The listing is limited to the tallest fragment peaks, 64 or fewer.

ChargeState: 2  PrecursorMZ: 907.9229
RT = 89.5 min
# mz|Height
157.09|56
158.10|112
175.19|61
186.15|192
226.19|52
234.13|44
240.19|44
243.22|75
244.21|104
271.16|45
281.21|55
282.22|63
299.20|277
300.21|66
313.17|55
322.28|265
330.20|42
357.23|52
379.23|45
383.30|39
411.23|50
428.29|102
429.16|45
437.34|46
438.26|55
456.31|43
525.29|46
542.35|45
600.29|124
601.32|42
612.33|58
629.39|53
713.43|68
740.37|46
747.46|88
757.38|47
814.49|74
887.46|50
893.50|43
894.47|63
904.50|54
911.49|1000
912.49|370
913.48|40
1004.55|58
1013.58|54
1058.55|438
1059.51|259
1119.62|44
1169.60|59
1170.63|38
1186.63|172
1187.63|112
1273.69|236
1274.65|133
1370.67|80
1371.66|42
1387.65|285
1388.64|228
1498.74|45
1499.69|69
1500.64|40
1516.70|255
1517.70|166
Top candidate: NALENSQFPTIM[+31.9898]DFR [fairly confident, 90%]
PTMs: dioxidation on M12; Calculated mass: 1813.8305 Da; Error: +0.4 ppm; Explained intensity: 86%; Precursor neutral mass: 1813.831 Da; Residues the ladder does not order: N1-A2
Labelled peaks:
- y1, 175.19
- y2, 322.28
- y3, 437.34
- y4, 600.29
- y5, 713.43
- y6, 814.49
- y7, 911.49
- y7++, 456.31
- y8, 1058.55
- y9, 1186.63
- y10, 1273.69
- y11, 1387.65
- y12, 1516.70
- b2, 186.15
- b3, 299.20
- b4, 428.29
- b5, 542.35
- b6, 629.39
- b7, 757.38
- b8, 904.50
- y1-H2O, 157.09
- y7-H2O, 893.50
- y7-NH3, 894.47
- y9-NH3, 1169.60
- y11-NH3, 1370.67
- y12-H2O, 1498.74
- y12-NH3, 1499.69
- b3-H2O, 281.21
- b3-NH3, 282.22
- b4-NH3, 411.23
- b5-NH3, 525.29
- b6-NH3, 612.33
- b7-NH3, 740.37
- b8-NH3, 887.46
- a3, 271.16
- a2 or y1-NH3, 158.10
- y7 iso1, 912.49
- y8 iso1, 1059.51
- y9-NH3 iso1, 1170.63
- y9 iso1, 1187.63
- y10 iso1, 1274.65
- y11-NH3 iso1, 1371.66
- y11 iso1, 1388.64
- y12-NH3 iso1, 1500.64
- y12 iso1, 1517.70

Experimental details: Plasma EVs isolated by size-exclusion chromatography, digested with PreOmics kit, analysed on EASY-nLC 1200 with Orbitrap Fusion Lumos, DDA, 90 min gradient. Recorded for this sample: material: plasma extracellular vesicles. Peptides were produced with trypsin as the protease. The fragmentation method was HCD, and the measurements were made on Orbitrap Fusion Lumos. MS2 resolution: low (0.5 m/z tolerance).